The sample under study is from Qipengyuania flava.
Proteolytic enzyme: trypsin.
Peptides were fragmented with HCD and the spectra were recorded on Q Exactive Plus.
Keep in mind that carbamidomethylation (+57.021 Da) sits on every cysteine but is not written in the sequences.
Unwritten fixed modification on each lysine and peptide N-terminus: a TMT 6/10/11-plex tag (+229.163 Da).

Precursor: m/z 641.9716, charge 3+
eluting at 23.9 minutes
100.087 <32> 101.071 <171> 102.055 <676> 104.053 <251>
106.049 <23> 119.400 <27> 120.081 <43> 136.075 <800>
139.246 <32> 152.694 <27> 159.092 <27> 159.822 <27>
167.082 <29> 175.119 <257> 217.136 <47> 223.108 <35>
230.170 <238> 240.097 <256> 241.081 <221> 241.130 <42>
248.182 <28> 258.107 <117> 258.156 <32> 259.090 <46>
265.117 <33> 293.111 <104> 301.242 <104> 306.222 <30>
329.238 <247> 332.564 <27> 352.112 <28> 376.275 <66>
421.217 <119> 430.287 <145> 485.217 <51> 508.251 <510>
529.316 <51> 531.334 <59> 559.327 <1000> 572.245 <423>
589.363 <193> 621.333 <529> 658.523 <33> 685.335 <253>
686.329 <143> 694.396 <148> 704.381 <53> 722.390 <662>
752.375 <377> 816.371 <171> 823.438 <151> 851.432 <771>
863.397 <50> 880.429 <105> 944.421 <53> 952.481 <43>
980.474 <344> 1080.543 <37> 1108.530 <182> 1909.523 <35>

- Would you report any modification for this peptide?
  Yes. To report: oxidation on M12.

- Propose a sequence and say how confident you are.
  1. VTEYEEQMLSYM(+15.99)R, 99%

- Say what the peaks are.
  y(1) = 175.119, y(3) = 485.217, y(4) = 572.245, y(5) = 685.335, y(6) = 816.371, y(7) = 944.421, b(1) = 329.238, b(2) = 430.287, b(3) = 559.327, b(4) = 722.390, b(5) = 851.432, b(6) = 980.474, b(7) = 1108.530, y(2)-64 = 258.156, y(3)-64 = 421.217, y(4)-64 = 508.251, y(5)-64 = 621.333, y(6)-64 = 752.375, y(7)-64 = 880.429, b(4)-18 = 704.381, a(1) = 301.242, a(3) = 531.334, a(4) = 694.396, a(5) = 823.438, a(6) = 952.481, a(7) = 1080.543, internal EQ-18 = 240.097, internal EE-18 = 241.081, internal EQ = 258.107, internal EE = 259.090, internal EY-28 = 265.117, internal EY = 293.111, Q immonium = 101.071, E immonium = 102.055, M immonium = 104.053, Y immonium = 136.075, intact tag = 230.170

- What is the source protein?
  ATP synthase subunit alpha (atpA, A0A222ESU1), residues 461 to 473.

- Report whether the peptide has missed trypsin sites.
  No missed sites.

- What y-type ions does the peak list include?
  y1, y3, y4, y5, y6 and y7.